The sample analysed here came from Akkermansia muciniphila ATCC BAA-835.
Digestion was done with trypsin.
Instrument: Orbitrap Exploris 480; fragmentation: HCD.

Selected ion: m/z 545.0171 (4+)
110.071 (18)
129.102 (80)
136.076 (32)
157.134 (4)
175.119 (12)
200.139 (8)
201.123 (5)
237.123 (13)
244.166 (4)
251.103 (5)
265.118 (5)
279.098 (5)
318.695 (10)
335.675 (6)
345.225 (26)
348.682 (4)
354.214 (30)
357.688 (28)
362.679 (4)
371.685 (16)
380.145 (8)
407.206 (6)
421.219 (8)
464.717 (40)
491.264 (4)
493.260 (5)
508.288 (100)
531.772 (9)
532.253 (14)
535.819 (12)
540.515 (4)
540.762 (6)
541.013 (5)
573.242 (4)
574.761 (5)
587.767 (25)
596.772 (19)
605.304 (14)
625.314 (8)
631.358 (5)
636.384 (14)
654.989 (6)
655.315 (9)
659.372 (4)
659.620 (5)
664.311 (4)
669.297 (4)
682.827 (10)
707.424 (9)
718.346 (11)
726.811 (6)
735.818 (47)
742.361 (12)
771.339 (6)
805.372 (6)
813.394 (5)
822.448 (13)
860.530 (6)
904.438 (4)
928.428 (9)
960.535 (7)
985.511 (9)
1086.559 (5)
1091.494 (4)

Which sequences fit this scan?
TYRPSHADYTYDAKYGIR, probability 99%

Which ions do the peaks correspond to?
Imm-H 110.071
Imm-Y 136.076
y1 175.119
internal-AK 200.139
a2 237.123
internal-DY-CO 251.103
b2 265.118
internal-DY 279.098
y5++ 318.695
y3 345.225
y6++ 354.214
b6-H2O++ 362.679
b6++ 371.685
internal-DYT 380.145
b7++ 407.206
b3 421.219
b8++ 464.717
y4-NH3 491.264
y8++ 493.260
y4 508.288
p-H2O++++ 540.515
p-NH3++++ 540.762
p-NH3++++ 13C 541.013
b10-H2O++ 587.767
b10++ 596.772
b5 605.304
y10++ 625.314
y5 636.384
b11-H2O++ 669.297
y11++ 682.827
y6 707.424
y12++ 718.346
b12-H2O++ 726.811
b12++ 735.818
b6 742.361
b13++ 771.339
b7 813.394
y7 822.448
b8 928.428
y8 985.511
y9 1086.559
b9 1091.494

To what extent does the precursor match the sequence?
The mass error is +2.5 ppm, as the calculated m/z is 545.0157.

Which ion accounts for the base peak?
At m/z 508.288 the ion is y4, which denotes the last 4 residues (YGIR), charge 1+.